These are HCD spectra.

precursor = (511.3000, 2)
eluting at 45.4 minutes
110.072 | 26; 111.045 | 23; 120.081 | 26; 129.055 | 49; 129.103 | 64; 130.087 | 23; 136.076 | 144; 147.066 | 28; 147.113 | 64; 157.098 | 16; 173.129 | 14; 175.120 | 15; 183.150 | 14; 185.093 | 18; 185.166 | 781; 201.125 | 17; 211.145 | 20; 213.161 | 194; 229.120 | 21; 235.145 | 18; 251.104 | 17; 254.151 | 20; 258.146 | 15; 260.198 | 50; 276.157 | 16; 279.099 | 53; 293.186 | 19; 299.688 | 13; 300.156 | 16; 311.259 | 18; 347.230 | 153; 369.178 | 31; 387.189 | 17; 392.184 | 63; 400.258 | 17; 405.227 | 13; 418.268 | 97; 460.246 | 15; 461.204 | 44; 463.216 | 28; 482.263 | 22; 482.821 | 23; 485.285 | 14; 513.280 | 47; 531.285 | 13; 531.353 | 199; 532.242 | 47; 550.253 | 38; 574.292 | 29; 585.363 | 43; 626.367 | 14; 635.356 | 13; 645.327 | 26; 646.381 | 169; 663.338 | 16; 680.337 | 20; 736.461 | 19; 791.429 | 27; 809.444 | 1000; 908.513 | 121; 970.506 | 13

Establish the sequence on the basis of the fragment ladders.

At charge 2+, a precursor m/z of 511.3000 gives a neutral mass of 1020.585 Da.

y ladder as read from the C-terminus, with water plus a proton (19.018) as the base:
y1 147.113: +128.095 = K
y2 260.198: +113.085 = L/I
y3 347.230: +87.032 = S
y4 418.268: +71.038 = A
y5 531.353: +113.085 = L/I
y6 646.381: +115.028 = D
y7 809.444: +163.063 = Y
y8 908.513: +99.069 = V
Whole peptide (MH+) minus the last y ion: 113.08 = L/I

For the matched peptide, LVYDLASLK, the calculated mass is 1020.586 Da. Caveat: nothing in these steps tells L from I.

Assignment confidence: 90%
Fragment ions: y1-H2O at 129.103, y1-NH3 at 130.087, imm. Y at 136.076, y1 at 147.113, a2 at 185.166, y4-NH3 2+ at 201.125, b2 at 213.161, internal DL at 229.120, internal YD-CO at 251.104, y2 at 260.198, internal YD at 279.099, internal DLA at 300.156, y3 at 347.230, internal DLAS at 387.189, internal YDL at 392.184, y4-H2O at 400.258, y7 2+ at 405.227, y4 at 418.268, y5 at 531.353, y6 at 646.381, y7-H2O at 791.429, y7 at 809.444, y8 at 908.513